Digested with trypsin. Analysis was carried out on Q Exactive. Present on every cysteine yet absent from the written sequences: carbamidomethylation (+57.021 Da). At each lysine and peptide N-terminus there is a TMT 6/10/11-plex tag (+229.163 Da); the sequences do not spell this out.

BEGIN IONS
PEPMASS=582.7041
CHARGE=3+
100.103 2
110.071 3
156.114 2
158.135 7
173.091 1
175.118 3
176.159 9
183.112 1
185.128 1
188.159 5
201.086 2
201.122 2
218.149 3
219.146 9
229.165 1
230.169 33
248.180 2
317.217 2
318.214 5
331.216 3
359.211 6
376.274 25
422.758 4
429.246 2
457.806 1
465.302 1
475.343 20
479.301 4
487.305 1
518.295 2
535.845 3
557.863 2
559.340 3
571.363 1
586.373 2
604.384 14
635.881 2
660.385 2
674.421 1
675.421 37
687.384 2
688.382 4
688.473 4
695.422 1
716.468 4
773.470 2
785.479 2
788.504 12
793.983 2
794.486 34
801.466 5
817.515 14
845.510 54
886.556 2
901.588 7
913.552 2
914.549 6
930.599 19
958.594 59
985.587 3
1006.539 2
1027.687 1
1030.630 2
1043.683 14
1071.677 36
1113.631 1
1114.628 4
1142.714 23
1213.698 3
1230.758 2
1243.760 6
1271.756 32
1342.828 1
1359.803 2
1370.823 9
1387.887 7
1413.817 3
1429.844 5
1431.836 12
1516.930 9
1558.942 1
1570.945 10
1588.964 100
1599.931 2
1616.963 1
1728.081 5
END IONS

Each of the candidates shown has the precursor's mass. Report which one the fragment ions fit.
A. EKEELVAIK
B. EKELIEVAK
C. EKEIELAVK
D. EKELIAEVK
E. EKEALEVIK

D - EKELIAEVK. Matched b and y ion counts: 8 for A, 12 for B, 12 for C, 16 for D and 8 for E.

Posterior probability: 99%
Labelled peaks: 376.27 = y1; 475.34 = y2; 604.38 = y3; 675.42 = y4; 788.50 = y5; 901.59 = y6; 1030.63 = y7; 1387.89 = y8; 359.21 = b1; 716.47 = b2; 845.51 = b3; 958.59 = b4; 1071.68 = b5; 1142.71 = b6; 1271.76 = b7; 1370.82 = b8; 586.37 = y3-H2O; 331.22 = a1; 688.47 = a2; 817.52 = a3; 930.60 = a4; 1043.68 = a5; 1243.76 = a7; 1342.83 = a8; 173.09 = int(AE-CO); 185.13 = int(IA); 201.09 = int(AE); 487.31 = int(KE); 230.17 = tag ion